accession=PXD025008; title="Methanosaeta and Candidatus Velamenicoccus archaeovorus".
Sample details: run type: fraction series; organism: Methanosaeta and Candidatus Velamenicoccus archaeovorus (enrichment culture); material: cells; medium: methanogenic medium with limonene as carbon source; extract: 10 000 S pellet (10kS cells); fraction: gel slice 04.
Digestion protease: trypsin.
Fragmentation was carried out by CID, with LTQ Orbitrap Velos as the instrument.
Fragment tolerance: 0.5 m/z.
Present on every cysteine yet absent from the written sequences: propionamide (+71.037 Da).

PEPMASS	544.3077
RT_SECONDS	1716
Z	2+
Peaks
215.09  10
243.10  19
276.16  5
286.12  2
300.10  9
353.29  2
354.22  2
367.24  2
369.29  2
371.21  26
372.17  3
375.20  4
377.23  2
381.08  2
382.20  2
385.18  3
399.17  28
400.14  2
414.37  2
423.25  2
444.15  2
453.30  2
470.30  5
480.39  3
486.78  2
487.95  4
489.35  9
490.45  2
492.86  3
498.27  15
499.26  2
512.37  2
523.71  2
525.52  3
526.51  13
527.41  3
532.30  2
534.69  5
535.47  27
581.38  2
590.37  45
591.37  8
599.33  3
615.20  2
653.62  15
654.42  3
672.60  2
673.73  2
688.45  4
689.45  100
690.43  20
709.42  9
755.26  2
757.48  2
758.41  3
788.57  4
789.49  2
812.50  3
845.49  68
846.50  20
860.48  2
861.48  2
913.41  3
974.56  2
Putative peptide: LEGVVTNVTR
Confidence in the match: almost certain
Chemical formula: C46H82N14O16; Monoisotopic mass: 1086.6033 Da; Share of listed intensity explained: 80%; Cleavages seen: 9 of 9; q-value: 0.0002; Residues the ladder does not order: none
Annotation: 215.09 a2; 243.10 b2; 276.16 y2; 300.10 b3; 371.21 a4; 375.20 y3; 399.17 b4; 400.14 b4 isotope; 470.30 a5; 480.39 b5-18; 487.95 y9(2+); 489.35 y4; 490.45 y4 isotope; 498.27 b5; 499.26 b5 isotope; 535.47 prec-18(2+); 590.37 y5; 591.37 y5 isotope; 599.33 b6; 689.45 y6; 690.43 y6 isotope; 788.57 y7; 789.49 y7 isotope; 812.50 b8; 845.49 y8; 846.50 y8 isotope; 913.41 b9